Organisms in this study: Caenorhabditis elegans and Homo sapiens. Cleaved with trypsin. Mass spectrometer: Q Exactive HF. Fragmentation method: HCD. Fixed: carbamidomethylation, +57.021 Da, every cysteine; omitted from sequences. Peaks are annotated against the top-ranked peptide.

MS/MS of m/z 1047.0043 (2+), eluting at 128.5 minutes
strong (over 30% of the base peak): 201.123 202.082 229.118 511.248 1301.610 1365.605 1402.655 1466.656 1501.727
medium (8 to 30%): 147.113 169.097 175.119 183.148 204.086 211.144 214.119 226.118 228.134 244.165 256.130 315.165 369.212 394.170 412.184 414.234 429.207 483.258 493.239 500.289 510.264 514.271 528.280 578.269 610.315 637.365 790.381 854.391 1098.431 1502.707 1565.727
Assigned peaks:
* 175.12 = y(1)
* 578.27 = y(5)
* 854.39 = y(7)
* 1098.43 = y(9)
* 1365.61 = y(12)
* 1466.66 = y(13)
* 1565.73 = y(14)
* 202.08 = b(2)
* 315.17 = b(3)
* 429.21 = b(5)
* 528.28 = b(6)
* 514.27 = y(5)-CH4SO
* 790.38 = y(7)-CH4SO
* 1301.61 = y(12)-CH4SO
* 1402.66 = y(13)-CH4SO
* 1501.73 = y(14)-CH4SO
* 412.18 = b(5)-NH3
* 510.26 = b(6)-H2O
* 511.25 = b(6)-NH3
* 610.32 = b(7)-NH3
* 169.10 = internal-PA
* 201.12 = internal-VT
* 214.12 = internal-GGV
* 228.13 = internal-NI
* 229.12 = internal-VE
* 369.21 = internal-VTPA
Assignment: SNIGGVVTPAVEDFEGM(+15.99)AQR
Assignment confidence: confident
Modifications: oxidation on M17; Chemical formula: C88H141N25O32S; Precursor mass error: +2.2 ppm; Explained intensity: 76%; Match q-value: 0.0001; Protein match: Charged multivesicular body protein 3 (vps-24, Q9GYK4); Location: 183-202; Species: Caenorhabditis elegans; Neutral mass: 2091.994 Da